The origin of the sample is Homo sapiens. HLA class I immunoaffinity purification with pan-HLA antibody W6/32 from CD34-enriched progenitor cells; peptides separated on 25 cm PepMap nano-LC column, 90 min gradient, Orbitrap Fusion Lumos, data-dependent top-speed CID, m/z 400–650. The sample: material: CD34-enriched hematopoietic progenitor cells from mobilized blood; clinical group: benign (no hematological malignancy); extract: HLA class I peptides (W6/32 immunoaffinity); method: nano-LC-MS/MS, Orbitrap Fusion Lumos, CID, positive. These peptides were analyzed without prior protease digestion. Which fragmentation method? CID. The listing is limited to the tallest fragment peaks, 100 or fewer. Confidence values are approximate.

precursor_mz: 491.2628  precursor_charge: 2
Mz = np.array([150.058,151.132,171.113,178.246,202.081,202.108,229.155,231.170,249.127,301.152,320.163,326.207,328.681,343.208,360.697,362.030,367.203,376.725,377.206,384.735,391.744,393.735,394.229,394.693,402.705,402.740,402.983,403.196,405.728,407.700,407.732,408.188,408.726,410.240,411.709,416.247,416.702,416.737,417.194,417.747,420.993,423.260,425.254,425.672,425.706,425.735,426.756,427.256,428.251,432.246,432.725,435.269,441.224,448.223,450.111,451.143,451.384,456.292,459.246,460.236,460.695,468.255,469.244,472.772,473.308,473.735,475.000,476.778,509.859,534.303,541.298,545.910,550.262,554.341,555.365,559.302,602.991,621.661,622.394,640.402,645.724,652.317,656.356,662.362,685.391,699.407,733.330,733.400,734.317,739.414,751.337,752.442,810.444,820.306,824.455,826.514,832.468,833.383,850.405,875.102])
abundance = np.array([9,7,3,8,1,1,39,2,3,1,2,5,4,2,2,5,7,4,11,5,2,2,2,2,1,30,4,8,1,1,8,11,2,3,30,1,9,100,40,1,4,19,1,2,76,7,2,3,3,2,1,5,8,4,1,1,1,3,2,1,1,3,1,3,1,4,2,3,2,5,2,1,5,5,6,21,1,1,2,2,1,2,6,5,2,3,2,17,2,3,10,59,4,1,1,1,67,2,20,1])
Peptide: SPHVIQAVM (fairly confident)
Molecular formula: C43H72N12O12S
Calculated monoisotopic mass: 980.5113 Da
Precursor error: -0.3 ppm
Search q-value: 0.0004
Protein: Splicing factor 3B subunit 1 (SF3B1, O75533)
Neutral mass: 980.511 Da
Peak annotations: 150.058 (y_1), 202.108 (b_4-H2O++), 249.127 (y_2), 320.163 (y_3), 367.203 (b_7++), 407.732 (b_8-H2O++), 416.737 (b_8++), 448.223 (y_4), 534.303 (b_5), 662.362 (b_6), 733.400 (b_7), 832.468 (b_8)
Looks chimeric with: SPHDISNVL (2+), giving 231.170 (y_2), 432.246 (y_4), 550.262 (b_5), 751.337 (b_7), 850.405 (b_8)